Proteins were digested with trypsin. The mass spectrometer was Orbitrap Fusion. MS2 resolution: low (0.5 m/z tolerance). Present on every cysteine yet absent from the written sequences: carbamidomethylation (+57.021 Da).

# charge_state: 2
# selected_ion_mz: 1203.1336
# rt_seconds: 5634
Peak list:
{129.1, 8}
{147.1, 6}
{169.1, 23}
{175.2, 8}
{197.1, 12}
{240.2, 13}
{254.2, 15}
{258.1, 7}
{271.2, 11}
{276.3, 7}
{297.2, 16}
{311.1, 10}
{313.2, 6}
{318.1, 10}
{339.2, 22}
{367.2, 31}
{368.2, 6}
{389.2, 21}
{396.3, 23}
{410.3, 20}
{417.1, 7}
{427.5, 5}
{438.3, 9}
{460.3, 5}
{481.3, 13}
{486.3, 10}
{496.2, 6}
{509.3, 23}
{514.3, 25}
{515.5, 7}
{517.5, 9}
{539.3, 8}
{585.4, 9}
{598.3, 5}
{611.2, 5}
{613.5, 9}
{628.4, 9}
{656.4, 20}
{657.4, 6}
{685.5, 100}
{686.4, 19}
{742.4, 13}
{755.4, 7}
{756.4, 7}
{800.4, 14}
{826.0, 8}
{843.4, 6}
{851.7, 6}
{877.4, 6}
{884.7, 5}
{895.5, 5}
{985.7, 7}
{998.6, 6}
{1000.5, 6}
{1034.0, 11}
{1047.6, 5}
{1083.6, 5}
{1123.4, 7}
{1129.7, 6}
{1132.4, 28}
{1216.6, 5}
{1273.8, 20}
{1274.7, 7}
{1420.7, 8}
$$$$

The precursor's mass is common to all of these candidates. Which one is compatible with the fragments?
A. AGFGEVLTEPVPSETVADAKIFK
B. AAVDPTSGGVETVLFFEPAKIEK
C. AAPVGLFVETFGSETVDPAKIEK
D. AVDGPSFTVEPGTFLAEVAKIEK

C, i.e. AAPVGLFVETFGSETVDPAKIEK.

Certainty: confident
Peaks accounted for: 129.1 (y1-18); 147.1 (y1); 240.2 (b3); 258.1 (y2-18); 276.3 (y2); 311.1 (a4); 339.2 (b4); 389.2 (y3); 396.3 (b5); 481.3 (a6); 509.3 (b6); 517.5 (y4); 628.4 (a7); 656.4 (b7); 657.4 (b7 isotope); 685.5 (y6); 686.4 (y6 isotope); 755.4 (b8); 800.4 (y7); 826.0 (y15(2+)); 985.7 (b10); 1000.5 (y9); 1034.0 (y19(2+)); 1083.6 (y20(2+)); 1129.7 (y10); 1132.4 (y21(2+)); 1216.6 (y11); 1273.8 (y12); 1274.7 (y12 isotope); 1420.7 (y13)